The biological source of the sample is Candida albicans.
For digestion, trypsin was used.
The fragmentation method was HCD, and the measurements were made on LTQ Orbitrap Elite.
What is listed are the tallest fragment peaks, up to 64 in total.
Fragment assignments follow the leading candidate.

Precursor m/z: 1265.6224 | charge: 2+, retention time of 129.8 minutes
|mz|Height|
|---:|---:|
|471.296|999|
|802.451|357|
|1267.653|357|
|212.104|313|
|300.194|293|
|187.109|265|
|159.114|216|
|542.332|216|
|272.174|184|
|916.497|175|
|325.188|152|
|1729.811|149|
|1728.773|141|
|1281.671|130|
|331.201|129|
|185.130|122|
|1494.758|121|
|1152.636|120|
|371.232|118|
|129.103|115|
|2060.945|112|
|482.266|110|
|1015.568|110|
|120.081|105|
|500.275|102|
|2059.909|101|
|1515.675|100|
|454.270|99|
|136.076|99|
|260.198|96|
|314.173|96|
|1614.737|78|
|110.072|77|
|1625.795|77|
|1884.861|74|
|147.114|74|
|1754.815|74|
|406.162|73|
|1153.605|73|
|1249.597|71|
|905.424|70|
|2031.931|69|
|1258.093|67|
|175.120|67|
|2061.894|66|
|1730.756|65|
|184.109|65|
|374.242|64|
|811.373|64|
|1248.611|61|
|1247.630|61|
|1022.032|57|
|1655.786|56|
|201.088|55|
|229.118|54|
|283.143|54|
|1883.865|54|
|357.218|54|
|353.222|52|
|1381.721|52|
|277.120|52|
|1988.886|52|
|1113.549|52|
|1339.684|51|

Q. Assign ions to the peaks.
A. 110.072 (imm(H)) | 120.081 (imm(F)) | 129.103 (y1-H2O) | 136.076 (imm(Y)) | 147.114 (y1) | 159.114 (a2) | 184.109 (NP-CO internal) | 185.130 (LA internal) | 187.109 (b2) | 201.088 (AE internal) | 212.104 (NP internal) | 229.118 (VE internal) | 260.198 (y2) | 277.120 (EF internal) | 283.143 (APN internal) | 300.194 (b3) | 314.173 (LAE internal) | 325.188 (PNL internal) | 353.222 (b4-H2O) | 357.218 (y3-NH3) | 371.232 (b4) | 374.242 (y3) | 406.162 (EFE internal) | 454.270 (y4-NH3) | 471.296 (y4) | 482.266 (b5-H2O) | 500.275 (b5) | 542.332 (y5) | 802.451 (y7) | 905.424 (b8) | 916.497 (y8) | 1015.568 (y9) | 1152.636 (y10) | 1249.597 (b11) | 1281.671 (y11) | 1494.758 (y13) | 1515.675 (b13) | 1614.737 (b14) | 1625.795 (y14) | 1728.773 (b15) | 1883.865 (y16) | 1884.861 (y16 M+1) | 1988.886 (b17) | 2059.909 (b18)

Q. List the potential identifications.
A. SVLAEFEEMNVEHVNPYAPNLK
Chance of being right: 99%

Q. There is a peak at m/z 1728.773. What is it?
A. m/z 1728.773 = b15; the first 15 residues (SVLAEFEEMNVEHVN), charge 1+.

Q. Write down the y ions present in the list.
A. y1, y2, y3, y4, y5, y7, y8, y9, y10, y11, y13, y14 and y16.